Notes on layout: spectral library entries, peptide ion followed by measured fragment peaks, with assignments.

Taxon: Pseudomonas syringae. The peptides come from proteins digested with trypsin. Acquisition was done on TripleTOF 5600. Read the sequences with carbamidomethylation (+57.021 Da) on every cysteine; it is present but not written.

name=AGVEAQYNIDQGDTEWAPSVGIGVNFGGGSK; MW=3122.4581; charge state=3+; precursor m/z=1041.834
# Mass	Abund	ion
130.063	24
159.091	122	Imm-W
185.093	22	int. PS
266.148	40
341.183	38	int. PSVG
348.191	31	y4
357.176	29	b4
405.213	42	y5
428.213	31	b5
454.267	28	int. PSVGI
552.284	48	y6
556.266	27	b6
556.280	48
649.305	21	y7-NH3
666.317	57	y7
666.340	59
673.867	25	y15(2+)
719.319	35
719.343	50	b7
765.395	64	y8
822.370	41
822.415	290	y9
833.394	32	b8
889.372	20
903.358	30
924.908	21
925.412	26
929.425	29	b9-NH3
929.452	22
935.498	59	y10
935.530	22
946.433	38
946.467	101	b9
946.491	24
974.505	26	y11-H2O
992.462	22
992.524	467	y11
993.571	22
1017.408	21
1061.508	34	b10
1091.591	35	y12
1091.613	30
1130.474	22
1178.600	32
1178.628	34	y13
1190.557	24
1257.669	44	y14-H2O
1275.664	199	y14
1275.680	999
1276.607	26
1276.714	85
1346.665	43
1346.677	30
1346.717	109	y15
1361.612	20	b13
1444.651	20	b14-H2O
1462.644	30	b14
1532.810	29	y16
1573.712	31	b15-H2O
1591.676	134
1591.686	20	b15
1591.719	111
1591.769	27
1831.771	23	b17-NH3
Posterior probability: 99%

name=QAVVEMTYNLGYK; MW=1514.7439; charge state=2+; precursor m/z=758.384
# Mass	Abund	ion
136.074	118	Imm-Y
155.083	158
172.112	287
200.103	479	b2
201.120	119
229.123	118
278.110	118
281.163	237	b3-H2O
282.148	449	b3-NH3
285.152	158
299.162	158
299.177	737	b3
328.186	208	int. VVE
353.223	197
367.203	276	y3
398.228	158
460.328	158
480.264	237
481.254	197
499.278	158
509.272	416	b5-H2O
542.270	158
576.287	248
578.284	119
594.333	484	y5
609.295	129	y10(2+)
629.326	129
858.417	356
858.439	280	y7
858.448	280
858.456	237
858.464	237
885.925	198
961.494	129
989.469	999	y8
989.498	158
1100.497	179	y9-H2O
1101.525	169
1118.495	197
1118.504	359
1118.514	359
1118.523	280	y9
1118.532	320
1118.547	201
1118.575	158
1119.512	521
1131.607	169
1189.558	170	b11-NH3
1217.550	237
1217.560	399
1217.570	482
1217.584	399	y10
1217.594	478
1217.619	916
1316.633	201
1316.660	798	y11
1316.699	239
1497.704	399
1497.734	805
1497.758	478
1497.781	395
1515.724	565
1516.878	219
1533.705	172
Posterior probability: 99%